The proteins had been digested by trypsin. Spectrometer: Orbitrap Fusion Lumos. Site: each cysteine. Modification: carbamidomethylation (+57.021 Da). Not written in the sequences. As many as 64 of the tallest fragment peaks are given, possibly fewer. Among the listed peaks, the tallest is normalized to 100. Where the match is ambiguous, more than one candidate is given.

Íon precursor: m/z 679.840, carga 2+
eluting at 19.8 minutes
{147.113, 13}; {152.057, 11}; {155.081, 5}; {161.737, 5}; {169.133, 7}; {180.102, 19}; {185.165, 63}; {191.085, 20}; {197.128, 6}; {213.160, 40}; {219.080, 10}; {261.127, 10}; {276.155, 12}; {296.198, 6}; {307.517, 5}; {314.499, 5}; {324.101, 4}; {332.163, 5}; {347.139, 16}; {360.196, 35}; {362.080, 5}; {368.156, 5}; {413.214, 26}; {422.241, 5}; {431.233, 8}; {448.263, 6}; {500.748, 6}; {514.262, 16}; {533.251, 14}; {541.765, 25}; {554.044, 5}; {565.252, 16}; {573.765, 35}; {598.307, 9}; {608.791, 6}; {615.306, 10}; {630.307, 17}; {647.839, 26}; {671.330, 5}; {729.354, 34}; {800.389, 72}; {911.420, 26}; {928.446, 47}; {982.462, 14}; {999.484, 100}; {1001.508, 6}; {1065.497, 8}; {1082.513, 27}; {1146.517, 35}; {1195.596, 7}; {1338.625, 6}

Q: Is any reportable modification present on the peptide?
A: Yes, it carries oxidation on M3.

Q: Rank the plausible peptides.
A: VLM(+15.99)AQANTTHEK, 99%

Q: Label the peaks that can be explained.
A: y1 147.113 | y2 276.155 | y3 413.214 | y4 514.262 | y5 615.306 | y6 729.354 | y7 800.389 | y8 928.446 | y9 999.484 | y10 1146.517 | y10++ 573.765 | y11++ 630.307 | b2 213.160 | b3 360.196 | b4 431.233 | y8-NH3 911.420 | y9-NH3 982.462 | y10-CH4SO++ 541.765 | y10-NH3++ 565.252 | y11-CH4SO++ 598.307 | b3-CH4SO 296.198 | a2 185.165 | precursor-CH4SO++ 647.839 | precursor-NH3++ 671.330 | int(M(+15.99)A-CO) 191.085 | int(M(+15.99)A) 219.080 | int(LM(+15.99)) 261.127 | int(LM(+15.99)A) 332.163 | int(M(+15.99)AQ) 347.139 | int(THE) 368.156

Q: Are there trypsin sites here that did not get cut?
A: No site was missed.

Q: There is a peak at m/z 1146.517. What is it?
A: That peak, m/z 1146.517, is y10: the last 10 residues (MAQANTTHEK), charge 1+.